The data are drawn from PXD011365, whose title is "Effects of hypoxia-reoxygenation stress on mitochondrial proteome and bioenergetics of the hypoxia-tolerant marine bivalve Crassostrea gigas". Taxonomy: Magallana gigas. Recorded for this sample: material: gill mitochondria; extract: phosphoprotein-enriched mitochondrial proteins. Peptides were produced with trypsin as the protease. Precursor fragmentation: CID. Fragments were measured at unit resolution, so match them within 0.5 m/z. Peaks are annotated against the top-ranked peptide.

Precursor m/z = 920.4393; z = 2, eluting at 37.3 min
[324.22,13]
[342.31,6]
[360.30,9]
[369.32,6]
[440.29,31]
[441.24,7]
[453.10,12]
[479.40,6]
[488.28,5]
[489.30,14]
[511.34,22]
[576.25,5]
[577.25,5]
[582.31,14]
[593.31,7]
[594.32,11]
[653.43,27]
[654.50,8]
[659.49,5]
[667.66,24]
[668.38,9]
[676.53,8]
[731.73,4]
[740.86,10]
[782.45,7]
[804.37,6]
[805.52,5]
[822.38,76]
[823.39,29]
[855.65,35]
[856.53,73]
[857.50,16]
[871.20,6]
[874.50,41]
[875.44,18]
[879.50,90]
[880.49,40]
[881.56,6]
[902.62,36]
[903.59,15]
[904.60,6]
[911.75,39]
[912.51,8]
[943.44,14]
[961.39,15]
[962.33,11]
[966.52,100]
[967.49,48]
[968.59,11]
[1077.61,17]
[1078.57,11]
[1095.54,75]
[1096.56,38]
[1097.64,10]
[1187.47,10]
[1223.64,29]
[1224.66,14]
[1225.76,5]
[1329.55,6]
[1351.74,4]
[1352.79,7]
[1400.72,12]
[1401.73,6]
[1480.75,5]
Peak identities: b3+ (360.30) | y4+ (440.29) | y4+ isotope (441.24) | b4+ (489.30) | y5+ (511.34) | y6+ (582.31) | b10++ (594.32) | y7+ (653.43) | y7+ isotope (654.50) | y13++ (676.53) | y8+ (782.45) | b7+ (874.50) | b7+ isotope (875.44) | y9+ (879.50) | y9+ isotope (880.49) | precursor-H2O++ (911.75) | b8-H2O+ (943.44) | b8+ (961.39) | b8+ isotope (962.33) | y10+ (966.52) | y10+ isotope (967.49) | y11-H2O+ (1077.61) | y11+ (1095.54) | y11+ isotope (1096.56) | b10+ (1187.47) | y12+ (1223.64) | y12+ isotope (1224.66) | b12+ (1329.55) | y13+ (1351.74) | b13+ (1400.72) | b13+ isotope (1401.73)
Top candidate: [Acetyl]-STEEQKESPEAAAPAPR - 99%
Modifications: acetylation on the N-terminus
Formula: C76H122N22O31
Precursor error: -0.3 ppm
Intensity explained: 62%
Cleavages seen: 11 of 16
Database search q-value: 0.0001
From protein: Synaptic vesicle membrane protein VAT-1-like protein (CGI_10017469, K1Q9Q6)
Residues: 2-18
Observed mass: 1838.864 Da
Order not shown by the fragments: S1-E3, P14-R17